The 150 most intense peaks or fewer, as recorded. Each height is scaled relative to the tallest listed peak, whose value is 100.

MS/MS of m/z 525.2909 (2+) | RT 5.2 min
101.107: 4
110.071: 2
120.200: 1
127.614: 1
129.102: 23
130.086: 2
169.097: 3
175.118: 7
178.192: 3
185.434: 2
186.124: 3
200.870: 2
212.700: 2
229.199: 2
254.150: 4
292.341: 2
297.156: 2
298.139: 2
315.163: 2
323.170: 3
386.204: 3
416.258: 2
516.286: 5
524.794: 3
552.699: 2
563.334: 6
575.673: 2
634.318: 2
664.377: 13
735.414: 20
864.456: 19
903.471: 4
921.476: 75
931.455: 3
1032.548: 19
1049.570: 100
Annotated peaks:
175.12	y1 +R
416.26	y3 +QL
563.33	y4 +F
664.38	y5 +T
735.41	y6 +A
864.46	y7 +E
921.48	y8 +G
186.12	b2 +KG
315.16	b3 +E
386.20	b4 +A
634.32	b6 +TF
903.47	y8-H2O
169.10	b2-NH3
297.16	b3-H2O
298.14	b3-NH3
101.11	a1
516.29	precursor-H2O^2+
1049.57	precursor
Proposed sequence: KGEATFQLR
Est. probability: 99%
Modified residues: none | Error: +0.7 ppm | Backbone bonds with an ion: 7 of 8 | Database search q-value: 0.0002 | Observed mass: 1048.567 Da | Residues whose order the peaks leave open: Q7-L8

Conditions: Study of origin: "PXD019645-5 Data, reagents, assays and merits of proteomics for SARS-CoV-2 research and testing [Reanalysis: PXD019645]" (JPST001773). The digest was prepared with trypsin. MS/MS acquired on Orbitrap Fusion Lumos.